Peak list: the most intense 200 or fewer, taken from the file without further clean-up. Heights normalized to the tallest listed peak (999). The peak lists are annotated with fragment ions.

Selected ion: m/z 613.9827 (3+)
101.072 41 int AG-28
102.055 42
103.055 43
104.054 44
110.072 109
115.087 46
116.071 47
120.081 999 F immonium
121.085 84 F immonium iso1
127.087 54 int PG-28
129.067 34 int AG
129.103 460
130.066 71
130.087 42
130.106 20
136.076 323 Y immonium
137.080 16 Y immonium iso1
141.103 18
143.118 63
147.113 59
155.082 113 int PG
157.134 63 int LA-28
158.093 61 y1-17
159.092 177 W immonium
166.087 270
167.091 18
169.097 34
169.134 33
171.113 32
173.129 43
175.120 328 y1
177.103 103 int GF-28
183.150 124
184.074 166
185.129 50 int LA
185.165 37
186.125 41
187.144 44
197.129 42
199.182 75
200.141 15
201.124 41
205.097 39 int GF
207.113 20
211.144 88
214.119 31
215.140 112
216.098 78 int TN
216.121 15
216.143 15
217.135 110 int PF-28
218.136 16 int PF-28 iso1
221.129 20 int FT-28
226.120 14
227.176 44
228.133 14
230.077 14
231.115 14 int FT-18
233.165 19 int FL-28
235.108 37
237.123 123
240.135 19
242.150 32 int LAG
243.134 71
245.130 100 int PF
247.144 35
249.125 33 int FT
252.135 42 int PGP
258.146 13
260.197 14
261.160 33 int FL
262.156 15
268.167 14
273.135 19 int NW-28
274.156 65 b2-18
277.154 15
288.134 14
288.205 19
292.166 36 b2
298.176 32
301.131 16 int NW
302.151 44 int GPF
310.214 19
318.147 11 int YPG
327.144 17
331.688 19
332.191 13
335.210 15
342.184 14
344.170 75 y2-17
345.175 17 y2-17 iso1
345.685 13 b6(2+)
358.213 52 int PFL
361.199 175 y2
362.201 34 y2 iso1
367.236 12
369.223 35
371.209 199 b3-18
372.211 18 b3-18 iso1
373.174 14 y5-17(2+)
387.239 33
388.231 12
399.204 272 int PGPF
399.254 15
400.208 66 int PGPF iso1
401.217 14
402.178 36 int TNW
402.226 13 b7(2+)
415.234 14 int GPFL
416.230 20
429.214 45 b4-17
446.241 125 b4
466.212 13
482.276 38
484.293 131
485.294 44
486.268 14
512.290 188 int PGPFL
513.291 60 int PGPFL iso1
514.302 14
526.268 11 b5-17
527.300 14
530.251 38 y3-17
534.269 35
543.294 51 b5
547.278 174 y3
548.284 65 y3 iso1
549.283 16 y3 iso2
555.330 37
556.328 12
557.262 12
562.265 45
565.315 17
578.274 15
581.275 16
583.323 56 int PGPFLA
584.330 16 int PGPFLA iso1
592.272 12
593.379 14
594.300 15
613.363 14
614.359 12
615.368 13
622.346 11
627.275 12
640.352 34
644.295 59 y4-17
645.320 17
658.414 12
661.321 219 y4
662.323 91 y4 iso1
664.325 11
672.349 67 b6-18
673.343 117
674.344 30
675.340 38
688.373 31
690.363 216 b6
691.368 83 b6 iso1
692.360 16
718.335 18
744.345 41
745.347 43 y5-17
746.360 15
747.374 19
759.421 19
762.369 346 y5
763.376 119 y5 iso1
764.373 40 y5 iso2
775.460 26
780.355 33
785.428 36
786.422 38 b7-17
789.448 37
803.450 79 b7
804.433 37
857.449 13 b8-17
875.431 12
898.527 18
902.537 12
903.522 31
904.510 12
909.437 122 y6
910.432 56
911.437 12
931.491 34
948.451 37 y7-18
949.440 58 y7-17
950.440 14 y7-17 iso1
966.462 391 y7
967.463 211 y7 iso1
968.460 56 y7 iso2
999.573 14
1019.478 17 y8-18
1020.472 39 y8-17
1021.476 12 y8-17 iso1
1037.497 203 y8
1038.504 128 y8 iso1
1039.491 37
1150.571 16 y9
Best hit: KYPGPFLAGFTNWWR (99%)
Mods: none
Theoretical neutral mass: 1838.9257 Da
Bond coverage: 12 of 14
Precursor neutral mass: 1838.926 Da
Stretches of unproven order: K1-Y2, P3-G4

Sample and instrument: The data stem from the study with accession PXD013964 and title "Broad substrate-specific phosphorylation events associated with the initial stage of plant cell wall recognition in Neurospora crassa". Species: Neurospora crassa. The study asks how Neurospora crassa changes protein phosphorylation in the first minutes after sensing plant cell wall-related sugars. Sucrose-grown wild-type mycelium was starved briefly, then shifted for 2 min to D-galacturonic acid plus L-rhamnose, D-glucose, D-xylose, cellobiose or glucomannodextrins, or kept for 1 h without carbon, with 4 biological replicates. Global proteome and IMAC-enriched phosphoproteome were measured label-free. Recorded for this sample: strain: FGSC 2489; genotype: wild type; medium: Vogel's salts, pre-grown on 2% sucrose; treatment: cellobiose; dose: 0.5%; time: 2 minute. Proteins were digested with trypsin. MS/MS acquired on Q Exactive.